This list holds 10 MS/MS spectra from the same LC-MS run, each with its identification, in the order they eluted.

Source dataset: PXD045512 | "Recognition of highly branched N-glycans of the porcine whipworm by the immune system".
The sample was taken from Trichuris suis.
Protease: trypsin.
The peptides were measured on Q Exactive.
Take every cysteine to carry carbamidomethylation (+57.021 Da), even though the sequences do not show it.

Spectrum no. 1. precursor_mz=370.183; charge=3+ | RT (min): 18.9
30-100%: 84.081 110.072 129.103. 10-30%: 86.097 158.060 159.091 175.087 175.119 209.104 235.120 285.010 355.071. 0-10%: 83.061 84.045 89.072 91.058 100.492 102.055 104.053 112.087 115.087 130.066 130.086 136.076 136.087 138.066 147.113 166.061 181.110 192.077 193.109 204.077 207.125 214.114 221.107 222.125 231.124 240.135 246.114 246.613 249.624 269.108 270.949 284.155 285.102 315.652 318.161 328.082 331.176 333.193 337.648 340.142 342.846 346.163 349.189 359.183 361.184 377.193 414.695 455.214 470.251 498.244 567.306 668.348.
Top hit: EKHM[Oxidation]PHWK (0.95)
Elemental formula: C50H73N15O12S
Explained intensity: 45%
Assigned peaks:
- 84.045: Imm-E-H2O
- 84.081: Imm-K-NH3
- 102.055: a1
- 104.053: Imm-M
- 110.072: Imm-H
- 129.103: y1-H2O
- 130.086: y1-NH3
- 147.113: y1
- 159.091: Imm-W
- 240.135: b2-H2O
- 284.155: y4++
- 333.193: y2
- 377.193: b3-H2O
- 470.251: y3
- 567.306: y4

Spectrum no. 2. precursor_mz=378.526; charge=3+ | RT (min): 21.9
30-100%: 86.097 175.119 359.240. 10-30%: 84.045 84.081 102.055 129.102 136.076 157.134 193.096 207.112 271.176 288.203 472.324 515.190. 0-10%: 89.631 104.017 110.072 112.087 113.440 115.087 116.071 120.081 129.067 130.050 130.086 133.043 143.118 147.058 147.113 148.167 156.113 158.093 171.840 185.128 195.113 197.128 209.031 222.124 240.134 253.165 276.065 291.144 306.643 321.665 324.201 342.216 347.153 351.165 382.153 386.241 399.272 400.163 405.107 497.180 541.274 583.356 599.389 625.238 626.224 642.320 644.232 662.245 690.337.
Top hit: EKCDEIALR (0.99)
Elemental formula: C46H80N14O17S
Explained intensity: 66%
Assigned peaks:
- 84.045: Imm-E-H2O
- 84.081: Imm-K-NH3
- 86.097: Imm-L/I
- 102.055: a1
- 112.087: Imm-R-NH3
- 133.043: Imm-C(cam)
- 157.134: internal-IA-CO
- 158.093: y1-NH3
- 175.119: y1
- 185.128: internal-IA
- 240.134: b2-H2O
- 271.176: y2-NH3
- 276.065: internal-CD
- 288.203: y2
- 342.216: y3-NH3
- 359.240: y3
- 400.163: b3-H2O
- 405.107: internal-CDE
- 472.324: y4
- 515.190: b4-H2O
- 583.356: y5-H2O
- 644.232: b5-H2O
- 662.245: b5

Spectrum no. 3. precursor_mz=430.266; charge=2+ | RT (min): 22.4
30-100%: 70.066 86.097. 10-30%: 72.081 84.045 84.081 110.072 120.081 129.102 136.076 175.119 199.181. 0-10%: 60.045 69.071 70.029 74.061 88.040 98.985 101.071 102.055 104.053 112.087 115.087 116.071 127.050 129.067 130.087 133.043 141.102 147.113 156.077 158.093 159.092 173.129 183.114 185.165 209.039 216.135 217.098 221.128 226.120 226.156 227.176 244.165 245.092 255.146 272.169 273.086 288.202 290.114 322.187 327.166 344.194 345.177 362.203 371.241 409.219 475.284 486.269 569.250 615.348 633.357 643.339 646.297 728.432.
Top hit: LLSALQSK (0.95)
Elemental formula: C38H70N10O12
Explained intensity: 46%
Assigned peaks:
- 60.045: Imm-S
- 84.045: Imm-Q-NH3
- 84.081: Imm-K-NH3
- 86.097: Imm-L/I
- 101.071: Imm-Q
- 129.102: y1-H2O
- 130.087: y1-NH3
- 147.113: y1
- 199.181: a2
- 216.135: y2-H2O
- 227.176: b2
- 344.194: y3-H2O
- 345.177: y3-NH3
- 362.203: y3
- 475.284: y4
- 615.348: y6-H2O
- 633.357: y6
- 728.432: y7-H2O

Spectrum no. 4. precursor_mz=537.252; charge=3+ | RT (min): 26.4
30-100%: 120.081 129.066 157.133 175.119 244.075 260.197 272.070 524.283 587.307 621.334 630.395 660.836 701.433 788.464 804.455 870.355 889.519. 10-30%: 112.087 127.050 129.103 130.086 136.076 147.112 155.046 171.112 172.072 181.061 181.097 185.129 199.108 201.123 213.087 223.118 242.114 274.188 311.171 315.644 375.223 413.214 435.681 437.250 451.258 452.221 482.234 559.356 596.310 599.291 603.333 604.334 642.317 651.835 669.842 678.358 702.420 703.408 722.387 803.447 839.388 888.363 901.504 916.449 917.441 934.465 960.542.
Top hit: [Gln->pyro-Glu]-QCFTRPDTPSYVR (0.99)
Elemental formula: C70H104N20O22S
Explained intensity: 50%
Assigned peaks:
- 112.087: Imm-R-NH3
- 120.081: Imm-F
- 136.076: Imm-Y
- 171.112: internal-TP-CO
- 175.119: y1
- 181.097: internal-TP-H2O
- 199.108: internal-TP
- 213.087: internal-PD
- 244.075: a2
- 272.070: b2
- 274.188: y2
- 311.171: y5++
- 435.681: b7-H2O++
- 437.250: y3
- 524.283: y4
- 587.307: y10-H2O++
- 596.310: y10++
- 603.333: y5-H2O
- 621.334: y5
- 660.836: y11-H2O++
- 669.842: y11++
- 722.387: y6
- 870.355: b7-H2O
- 888.363: b7
- 916.449: y8-H2O
- 917.441: y8-NH3
- 934.465: y8

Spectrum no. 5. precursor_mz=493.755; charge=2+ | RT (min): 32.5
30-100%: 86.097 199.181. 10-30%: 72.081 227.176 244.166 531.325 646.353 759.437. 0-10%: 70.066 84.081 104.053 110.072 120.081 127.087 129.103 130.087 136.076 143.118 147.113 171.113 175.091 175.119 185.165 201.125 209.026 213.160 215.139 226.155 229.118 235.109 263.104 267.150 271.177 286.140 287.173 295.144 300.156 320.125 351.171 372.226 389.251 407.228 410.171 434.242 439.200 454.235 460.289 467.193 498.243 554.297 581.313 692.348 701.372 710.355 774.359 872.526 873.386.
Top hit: VLEFFGM[Oxidation]K (0.98)
Elemental formula: C47H71N9O12S
Explained intensity: 46%
Assigned peaks:
- 72.081: Imm-V
- 84.081: Imm-K-NH3
- 86.097: Imm-L/I
- 104.053: Imm-M
- 120.081: Imm-F
- 129.103: y1-H2O
- 130.087: y1-NH3
- 147.113: y1
- 185.165: a2
- 213.160: b2
- 267.150: internal-FF-CO
- 287.173: y3-CH4SO
- 295.144: internal-FF
- 351.171: y3
- 434.242: y4-CH4SO
- 498.243: y4
- 581.313: y5-CH4SO
- 710.355: y6-CH4SO
- 774.359: y6

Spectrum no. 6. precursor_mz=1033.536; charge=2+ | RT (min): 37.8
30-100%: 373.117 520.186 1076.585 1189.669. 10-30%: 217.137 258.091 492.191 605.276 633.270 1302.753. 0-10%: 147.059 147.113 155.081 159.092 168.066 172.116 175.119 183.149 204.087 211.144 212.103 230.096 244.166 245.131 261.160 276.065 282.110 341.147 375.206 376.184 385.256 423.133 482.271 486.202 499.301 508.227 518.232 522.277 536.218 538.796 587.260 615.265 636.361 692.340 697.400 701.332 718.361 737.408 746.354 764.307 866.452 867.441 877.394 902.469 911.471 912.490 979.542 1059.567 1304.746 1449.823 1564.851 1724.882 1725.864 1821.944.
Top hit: MIPCDFILPIETHNPIR (0.99)
Elemental formula: C93H148N24O25S2
Explained intensity: 81%
Assigned peaks:
- 175.119: y1
- 183.149: internal-IP-CO
- 211.144: internal-IP
- 212.103: internal-NP
- 217.137: a2
- 230.096: internal-PC-CO
- 245.131: b2
- 258.091: internal-PC
- 261.160: internal-FI
- 276.065: internal-CD
- 373.117: internal-PCD
- 376.184: internal-DFI
- 385.256: y3
- 423.133: internal-CDF
- 482.271: y4-NH3
- 486.202: internal-IPCD
- 499.301: y4
- 520.186: internal-PCDF
- 536.218: internal-CDFI
- 538.796: y9++
- 633.270: internal-PCDFI
- 636.361: y5
- 692.340: internal-PIETHN
- 737.408: y6
- 746.354: internal-PCDFIL
- 764.307: b6
- 866.452: y7
- 877.394: b7
- 902.469: y15-H2O++
- 911.471: y15++
- 979.542: y8
- 1059.567: y9-NH3
- 1076.585: y9
- 1189.669: y10
- 1302.753: y11
- 1449.823: y12
- 1564.851: y13
- 1724.882: y14
- 1821.944: y15

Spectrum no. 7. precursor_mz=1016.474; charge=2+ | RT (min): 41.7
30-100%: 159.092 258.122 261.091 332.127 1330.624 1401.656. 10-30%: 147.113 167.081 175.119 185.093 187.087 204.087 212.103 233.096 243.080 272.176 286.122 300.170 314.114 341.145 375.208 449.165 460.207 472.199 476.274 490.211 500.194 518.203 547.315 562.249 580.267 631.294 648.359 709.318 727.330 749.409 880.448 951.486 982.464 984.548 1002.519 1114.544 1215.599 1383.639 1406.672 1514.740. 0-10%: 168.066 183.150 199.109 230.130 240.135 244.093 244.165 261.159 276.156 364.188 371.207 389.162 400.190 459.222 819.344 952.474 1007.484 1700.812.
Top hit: EMAWIADTYAMTTASLEK (0.99)
Elemental formula: C89H138N20O30S2
Explained intensity: 66%
Assigned peaks:
- 147.113: y1
- 159.092: Imm-W
- 230.130: internal-AW-CO
- 233.096: a2
- 243.080: b2-H2O
- 258.122: internal-AW
- 261.091: b2
- 272.176: internal-WI-CO
- 276.156: y2
- 300.170: internal-WI
- 314.114: b3-H2O
- 332.127: b3
- 371.207: internal-AWI
- 476.274: y4
- 490.211: a4
- 500.194: b4-H2O
- 518.203: b4
- 547.315: y5
- 631.294: b5
- 648.359: y6
- 749.409: y7
- 880.448: y8
- 951.486: y9
- 1007.484: prec-H2O++
- 1114.544: y10
- 1215.599: y11
- 1330.624: y12
- 1383.639: y13-H2O
- 1401.656: y13
- 1514.740: y14
- 1700.812: y15

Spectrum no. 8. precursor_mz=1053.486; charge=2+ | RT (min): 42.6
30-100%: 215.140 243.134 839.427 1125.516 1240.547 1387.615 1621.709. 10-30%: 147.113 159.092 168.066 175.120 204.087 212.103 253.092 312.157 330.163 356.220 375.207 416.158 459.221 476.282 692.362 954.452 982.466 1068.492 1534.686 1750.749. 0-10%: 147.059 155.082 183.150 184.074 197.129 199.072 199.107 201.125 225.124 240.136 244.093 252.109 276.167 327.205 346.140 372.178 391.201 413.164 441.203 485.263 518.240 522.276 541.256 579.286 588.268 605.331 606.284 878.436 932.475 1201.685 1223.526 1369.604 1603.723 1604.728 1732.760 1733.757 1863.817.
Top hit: IEIESFFDGNDFSESLTR (0.99)
Elemental formula: C93H136N22O34
Explained intensity: 68%
Assigned peaks:
- 175.120: y1
- 201.125: internal-SL
- 215.140: a2
- 225.124: b2-H2O
- 243.134: b2
- 276.167: y2
- 312.157: internal-IES-H2O
- 330.163: internal-IES
- 356.220: b3
- 372.178: internal-EIE
- 476.282: y4
- 485.263: b4
- 605.331: y5
- 692.362: y6
- 839.427: y7
- 954.452: y8
- 1068.492: y9
- 1125.516: y10
- 1223.526: y11-NH3
- 1240.547: y11
- 1369.604: y12-H2O
- 1387.615: y12
- 1534.686: y13
- 1603.723: y14-H2O
- 1604.728: y14-H2O iso1
- 1621.709: y14
- 1732.760: y15-H2O
- 1733.757: y15-H2O iso1
- 1750.749: y15

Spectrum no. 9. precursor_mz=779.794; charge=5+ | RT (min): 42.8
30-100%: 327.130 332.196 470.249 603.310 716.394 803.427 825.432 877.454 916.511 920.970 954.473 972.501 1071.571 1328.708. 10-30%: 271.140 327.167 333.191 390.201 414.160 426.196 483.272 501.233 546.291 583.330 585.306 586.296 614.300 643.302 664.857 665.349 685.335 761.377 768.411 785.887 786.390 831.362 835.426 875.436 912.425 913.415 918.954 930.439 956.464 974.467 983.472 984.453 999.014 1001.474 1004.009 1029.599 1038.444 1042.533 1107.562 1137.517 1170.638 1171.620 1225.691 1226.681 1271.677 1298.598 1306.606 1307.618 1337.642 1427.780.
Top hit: NTTPTQMGVAVAQAALQESGVSPNDVGTVVFGNAIHSAR (0.99)
Elemental formula: C165H268N50O57S
Explained intensity: 48%
Assigned peaks:
- 271.140: internal-AQA
- 327.130: internal-PND
- 327.167: internal-PTQ
- 333.191: y3
- 414.160: internal-SPND
- 426.196: internal-PNDV
- 470.249: y4
- 583.330: y5
- 585.306: y17+++
- 614.300: internal-PTQMGV
- 643.302: b6
- 664.857: y13++
- 768.411: y7
- 825.432: y8
- 831.362: b8
- 877.454: y17++
- 912.425: b9-H2O
- 913.415: b9-NH3
- 920.970: y18++
- 930.439: b9
- 972.501: y9
- 984.453: b10-NH3
- 999.014: y20++
- 1001.474: b10
- 1042.533: y21++
- 1071.571: y10
- 1170.638: y11
- 1271.677: y12
- 1328.708: y13
- 1427.780: y14
Likely co-fragmented peptide: ITFGGTDGPAGFGQLLSLGGVGGEK, 3+, precursor 779.07. Ions: y4 390.201, y6 546.291, y7 603.310, y8 716.394, y9 803.427, y10 916.511, y11 1029.599, b14 1306.606

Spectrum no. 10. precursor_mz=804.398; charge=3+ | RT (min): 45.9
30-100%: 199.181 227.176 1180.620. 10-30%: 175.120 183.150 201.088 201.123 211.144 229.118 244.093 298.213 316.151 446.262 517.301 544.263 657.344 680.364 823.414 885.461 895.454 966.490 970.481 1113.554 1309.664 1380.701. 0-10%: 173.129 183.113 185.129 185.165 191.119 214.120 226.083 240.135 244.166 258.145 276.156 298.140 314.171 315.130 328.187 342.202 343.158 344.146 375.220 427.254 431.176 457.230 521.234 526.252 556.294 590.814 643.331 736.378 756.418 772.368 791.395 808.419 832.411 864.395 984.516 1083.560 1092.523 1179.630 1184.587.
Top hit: LSDIDIVEVNEAFASQYAAVEK (0.90)
Elemental formula: C107H167N25O38
Explained intensity: 39%
Assigned peaks:
- 173.129: a2
- 183.113: b2-H2O
- 201.123: b2
- 258.145: y2-H2O
- 276.156: y2
- 298.140: b3-H2O
- 315.130: internal-NEA
- 316.151: b3
- 328.187: internal-DIV
- 342.202: internal-IDI
- 344.146: internal-DID
- 375.220: y3
- 431.176: internal-SDID
- 446.262: y4
- 457.230: internal-DIDI
- 517.301: y5
- 526.252: b5-H2O
- 544.263: b5
- 657.344: b6
- 680.364: y6
- 756.418: b7
- 791.395: y7-NH3
- 808.419: y7
- 885.461: b8
- 895.454: y8
- 966.490: y9
- 984.516: b9
- 1113.554: y10
- 1184.587: y11